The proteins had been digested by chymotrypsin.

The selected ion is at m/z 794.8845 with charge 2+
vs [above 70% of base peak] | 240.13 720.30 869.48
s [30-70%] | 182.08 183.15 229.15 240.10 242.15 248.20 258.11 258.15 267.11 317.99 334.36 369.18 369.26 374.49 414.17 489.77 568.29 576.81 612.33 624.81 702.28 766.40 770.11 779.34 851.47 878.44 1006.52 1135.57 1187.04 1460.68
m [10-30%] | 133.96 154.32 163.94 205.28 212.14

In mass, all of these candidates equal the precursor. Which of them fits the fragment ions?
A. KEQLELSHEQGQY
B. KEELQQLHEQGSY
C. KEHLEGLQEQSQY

Answer: B
Matches (b and y ions) = 3 for A, 8 for B and 3 for C.

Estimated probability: 99%
Fragment annotation:
  182.08 y(1)
  240.10 int EQ-H2O
  240.13 b(2)-H2O
  242.15 int LQ
  258.11 int EQ
  258.15 b(2)
  267.11 int HE
  369.18 b(3)-H2O
  568.29 b(9)^2
  702.28 y(6)-H2O
  720.30 y(6)
  851.47 b(7)-H2O
  869.48 b(7)
  1006.52 b(8)
  1135.57 b(9)
  1460.68 y(12)